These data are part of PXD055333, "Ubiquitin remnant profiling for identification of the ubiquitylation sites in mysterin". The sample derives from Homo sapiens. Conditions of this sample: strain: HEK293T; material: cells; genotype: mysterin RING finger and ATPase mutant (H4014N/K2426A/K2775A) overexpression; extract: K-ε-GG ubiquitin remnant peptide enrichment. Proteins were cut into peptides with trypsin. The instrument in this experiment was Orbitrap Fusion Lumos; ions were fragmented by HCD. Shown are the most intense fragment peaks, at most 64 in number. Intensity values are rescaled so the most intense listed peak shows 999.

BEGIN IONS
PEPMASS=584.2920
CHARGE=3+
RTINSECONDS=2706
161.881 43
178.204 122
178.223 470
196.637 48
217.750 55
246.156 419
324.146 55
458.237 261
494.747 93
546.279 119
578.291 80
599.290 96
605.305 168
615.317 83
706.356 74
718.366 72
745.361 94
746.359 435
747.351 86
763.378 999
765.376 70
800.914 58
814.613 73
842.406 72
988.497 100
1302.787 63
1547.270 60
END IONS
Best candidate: RQQEGFK[GG]GTFPDAR
Confidence in the match: 99%
Also possible: n/a
Formula: C75H115N25O24 | Precursor mass error: -0.3 ppm | Backbone bonds with an ion: 7 of 13 | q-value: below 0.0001 | Protein: Non-POU domain-containing octamer-binding protein (NONO, Q15233) | Organism: Homo sapiens
Interpreted peaks:
ion	m/z
y7	763.378
b6	746.359
y2	246.156
y4	458.237
y5	605.305
b7	988.497
b5	599.290
y7-H2O	745.361
b7 2+	494.747
precursor-H2O 3+	578.291
y6	706.356
a6	718.366